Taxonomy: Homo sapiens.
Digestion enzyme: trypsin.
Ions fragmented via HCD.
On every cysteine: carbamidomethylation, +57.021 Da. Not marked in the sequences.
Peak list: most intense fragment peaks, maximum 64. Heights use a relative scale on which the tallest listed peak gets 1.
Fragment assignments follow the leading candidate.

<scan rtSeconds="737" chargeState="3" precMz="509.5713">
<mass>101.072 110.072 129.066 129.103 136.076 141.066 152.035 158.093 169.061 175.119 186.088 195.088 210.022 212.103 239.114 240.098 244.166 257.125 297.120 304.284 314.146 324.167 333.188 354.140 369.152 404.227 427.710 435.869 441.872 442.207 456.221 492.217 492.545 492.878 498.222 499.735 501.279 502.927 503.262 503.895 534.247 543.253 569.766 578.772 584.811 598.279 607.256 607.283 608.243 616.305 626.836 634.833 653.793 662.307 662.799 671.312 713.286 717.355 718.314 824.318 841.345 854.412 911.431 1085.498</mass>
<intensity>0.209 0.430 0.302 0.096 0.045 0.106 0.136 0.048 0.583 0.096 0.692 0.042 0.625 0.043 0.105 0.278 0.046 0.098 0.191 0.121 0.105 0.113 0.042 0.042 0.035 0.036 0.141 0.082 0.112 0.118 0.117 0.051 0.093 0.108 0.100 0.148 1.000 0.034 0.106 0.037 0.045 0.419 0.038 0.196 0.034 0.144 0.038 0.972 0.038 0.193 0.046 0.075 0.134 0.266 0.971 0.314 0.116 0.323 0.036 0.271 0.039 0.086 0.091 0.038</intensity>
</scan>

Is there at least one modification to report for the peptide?
The answer is no.

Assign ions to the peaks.
101.072,immonium Q
110.072,immonium H
129.066,int. GA
158.093,a2
169.061,b2-NH3
175.119,y1
186.088,b2
195.088,int. GH
239.114,int. HT
257.125,int. QQ
297.120,b3-NH3
314.146,b3
333.188,y3
354.140,b4-NH3
369.152,int. SSGH
404.227,y4
427.710,y8 2+
442.207,b5
456.221,y9 2+
499.735,y10 2+
501.279,y5
503.895,precursor-NH3 3+
534.247,y11-H2O 2+
543.253,y11 2+
569.766,y12-H2O 2+
578.772,y12 2+
598.279,y13-H2O 2+
607.283,y13 2+
616.305,y6
662.307,y14-H2O 2+
662.799,y14-NH3 2+
671.312,y14 2+
717.355,y7
854.412,y8
911.431,y9
1085.498,y11

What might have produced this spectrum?
* GQQGASSGHTDPAGTR (prob. 99%)

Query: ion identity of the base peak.
m/z 501.279 is y5: the last 5 residues (PAGTR), charge 1+.

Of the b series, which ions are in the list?
b2, b3 and b5.

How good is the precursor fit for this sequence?
The expected m/z is 509.5696, making the error +3.4 ppm.

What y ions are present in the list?
y1, y3, y4, y5, y6, y7, y8, y9, y10, y11, y12, y13 and y14.